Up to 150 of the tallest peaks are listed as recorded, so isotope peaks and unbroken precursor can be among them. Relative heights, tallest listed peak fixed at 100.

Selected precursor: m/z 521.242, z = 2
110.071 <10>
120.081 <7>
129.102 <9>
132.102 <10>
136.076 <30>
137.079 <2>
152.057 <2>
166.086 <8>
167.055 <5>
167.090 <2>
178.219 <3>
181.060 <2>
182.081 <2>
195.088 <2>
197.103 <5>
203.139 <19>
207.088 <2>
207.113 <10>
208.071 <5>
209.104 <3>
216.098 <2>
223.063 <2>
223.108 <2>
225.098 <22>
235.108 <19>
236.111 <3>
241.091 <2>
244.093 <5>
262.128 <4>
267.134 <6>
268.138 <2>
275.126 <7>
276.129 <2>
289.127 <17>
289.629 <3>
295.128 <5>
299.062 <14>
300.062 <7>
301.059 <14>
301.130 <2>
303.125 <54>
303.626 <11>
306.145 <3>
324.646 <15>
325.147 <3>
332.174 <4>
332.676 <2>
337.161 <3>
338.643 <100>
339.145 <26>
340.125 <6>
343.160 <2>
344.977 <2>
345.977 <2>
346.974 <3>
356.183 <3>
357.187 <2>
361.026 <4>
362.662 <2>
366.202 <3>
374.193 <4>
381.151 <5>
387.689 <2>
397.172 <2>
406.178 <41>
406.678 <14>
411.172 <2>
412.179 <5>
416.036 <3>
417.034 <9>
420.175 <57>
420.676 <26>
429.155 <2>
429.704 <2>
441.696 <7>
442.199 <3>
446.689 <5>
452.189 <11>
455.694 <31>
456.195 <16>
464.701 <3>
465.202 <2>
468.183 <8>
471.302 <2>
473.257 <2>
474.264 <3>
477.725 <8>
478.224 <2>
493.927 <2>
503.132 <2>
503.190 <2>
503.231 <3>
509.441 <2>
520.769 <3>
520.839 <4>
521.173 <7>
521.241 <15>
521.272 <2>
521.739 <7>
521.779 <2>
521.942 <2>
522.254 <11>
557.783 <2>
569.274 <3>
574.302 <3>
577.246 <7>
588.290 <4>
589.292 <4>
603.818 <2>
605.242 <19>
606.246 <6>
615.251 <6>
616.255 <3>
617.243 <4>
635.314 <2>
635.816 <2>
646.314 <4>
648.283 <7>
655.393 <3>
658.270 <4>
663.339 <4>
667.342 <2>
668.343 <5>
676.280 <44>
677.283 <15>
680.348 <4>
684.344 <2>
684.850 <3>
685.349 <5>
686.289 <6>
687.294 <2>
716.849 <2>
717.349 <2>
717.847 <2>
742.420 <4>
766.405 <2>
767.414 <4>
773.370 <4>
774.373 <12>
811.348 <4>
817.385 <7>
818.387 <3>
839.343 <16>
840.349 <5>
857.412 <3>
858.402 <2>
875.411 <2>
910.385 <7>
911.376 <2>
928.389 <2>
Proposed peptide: SHDQHAYAL (prob. 99%)
Mods: none
Molecular formula: C45H64N14O15
Calculated monoisotopic mass: 1040.4676 Da
Intensity explained: 61%
Bond coverage: 8 of 8
Protein match: Beta-alanine-activating enzyme (AASDH, Q4L235)
Taxon: Homo sapiens
Measured neutral mass: 1040.469 Da
Residues whose order the peaks leave open: none
Fragment assignments: 110.071 -> immonium H; 132.102 -> y1; 136.076 -> immonium Y; 137.079 -> immonium Y isotope; 197.103 -> a2; 203.139 -> y2; 207.088 -> b2-H2O; 207.113 -> AY-CO internal; 209.104 -> HA internal; 216.098 -> DQ-CO internal; 225.098 -> b2; 235.108 -> AY internal; 236.111 -> AY internal isotope; 244.093 -> DQ internal; 303.125 -> b5^2; 303.626 -> b5^2 isotope; 306.145 -> AYA internal; 337.161 -> QHA internal; 338.643 -> b6^2; 339.145 -> b6^2 isotope; 340.125 -> b3; 366.202 -> y3; 381.151 -> HDQ internal; 411.172 -> b7-H2O^2; 420.175 -> b7^2; 420.676 -> b7^2 isotope; 446.689 -> b8-H2O^2; 452.189 -> DQHA internal; 455.694 -> b8^2; 456.195 -> b8^2 isotope; 468.183 -> b4; 477.725 -> y8^2; 478.224 -> y8^2 isotope; 521.241 -> p^2; 521.739 -> p^2 isotope; 574.302 -> y5; 577.246 -> a5; 605.242 -> b5; 606.246 -> b5 isotope; 648.283 -> a6; 658.270 -> b6-H2O; 676.280 -> b6; 677.283 -> b6 isotope; 811.348 -> a7; 817.385 -> y7; 818.387 -> y7 isotope; 839.343 -> b7; 840.349 -> b7 isotope; 910.385 -> b8

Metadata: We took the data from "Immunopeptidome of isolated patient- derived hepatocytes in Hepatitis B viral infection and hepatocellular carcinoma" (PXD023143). Species: Homo sapiens. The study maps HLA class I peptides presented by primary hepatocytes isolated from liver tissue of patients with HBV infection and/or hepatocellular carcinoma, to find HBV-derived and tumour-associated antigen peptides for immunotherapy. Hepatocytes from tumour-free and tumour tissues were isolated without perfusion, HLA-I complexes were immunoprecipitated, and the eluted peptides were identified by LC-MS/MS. The sample: extract: HLA-I bound peptides (immunoprecipitation). There was no protease digestion in this experiment. Acquired on Orbitrap Fusion Lumos with HCD.